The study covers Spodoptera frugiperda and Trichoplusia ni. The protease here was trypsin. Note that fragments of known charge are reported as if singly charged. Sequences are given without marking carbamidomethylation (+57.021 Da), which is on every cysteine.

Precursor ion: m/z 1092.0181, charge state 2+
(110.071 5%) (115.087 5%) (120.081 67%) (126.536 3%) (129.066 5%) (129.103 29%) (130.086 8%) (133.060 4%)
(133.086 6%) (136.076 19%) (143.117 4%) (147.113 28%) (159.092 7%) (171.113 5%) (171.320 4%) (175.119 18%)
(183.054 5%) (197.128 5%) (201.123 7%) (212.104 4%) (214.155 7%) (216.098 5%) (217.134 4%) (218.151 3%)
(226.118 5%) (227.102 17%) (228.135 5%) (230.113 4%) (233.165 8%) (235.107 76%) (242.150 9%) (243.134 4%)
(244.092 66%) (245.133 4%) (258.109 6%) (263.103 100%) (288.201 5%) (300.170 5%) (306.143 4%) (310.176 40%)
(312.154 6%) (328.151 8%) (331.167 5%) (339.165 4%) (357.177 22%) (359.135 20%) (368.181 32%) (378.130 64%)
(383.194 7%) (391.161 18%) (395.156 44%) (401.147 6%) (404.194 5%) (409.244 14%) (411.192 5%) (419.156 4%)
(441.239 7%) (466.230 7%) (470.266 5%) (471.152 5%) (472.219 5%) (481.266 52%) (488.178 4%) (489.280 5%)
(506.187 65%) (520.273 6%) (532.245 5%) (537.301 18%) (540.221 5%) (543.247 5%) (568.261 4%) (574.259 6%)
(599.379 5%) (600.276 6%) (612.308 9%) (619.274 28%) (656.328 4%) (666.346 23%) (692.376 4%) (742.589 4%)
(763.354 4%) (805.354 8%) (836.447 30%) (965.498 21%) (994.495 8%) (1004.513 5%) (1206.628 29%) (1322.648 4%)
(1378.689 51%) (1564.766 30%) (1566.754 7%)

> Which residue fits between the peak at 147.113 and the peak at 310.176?
The interval measures 163.063 and matches tyrosine (Y), residue mass 163.063.

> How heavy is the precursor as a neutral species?
Multiplying (m/z − 1.00728) by 2 gives a neutral mass of 2182.022 Da.

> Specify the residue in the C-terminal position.
That is lysine (K).

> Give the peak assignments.
120.08 imm(F); 129.10 y1-H2O; 130.09 y1-NH3; 136.08 imm(Y); 143.12 int. GI-CO; 147.11 y1; 159.09 imm(W); 171.11 int. GI; 214.16 int. QI-CO; 216.10 int. DQ-CO; 228.14 int. QV; 230.11 int. QE-CO; 235.11 a2; 242.15 int. QI; 243.13 int. IE; 244.09 int. DQ; 258.11 int. QE; 263.10 b2; 300.17 int. IW; 310.18 y2; 357.18 int. DQI; 359.14 int. WGD; 378.13 b3; 391.16 int. FDQ; 409.24 y3; 472.22 int. IWGD; 488.18 b4-H2O; 506.19 b4; 520.27 y4-NH3; 537.30 y4; 619.27 b5; 666.35 y5; 805.35 b6; 836.45 y7; 965.50 y8; 1206.63 y10; 1378.69 y12; 1564.77 y13

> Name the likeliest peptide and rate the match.
DFDQIWGDLQEGIEQVYK 99%

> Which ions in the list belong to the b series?
b2, b3, b4, b5 and b6.

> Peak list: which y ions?
y1, y2, y3, y4, y5, y7, y8, y10, y12 and y13.

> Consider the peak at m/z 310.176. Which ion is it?
Ion: y2. m/z: 310.176. Corresponds to the last 2 residues (YK), charge 1+.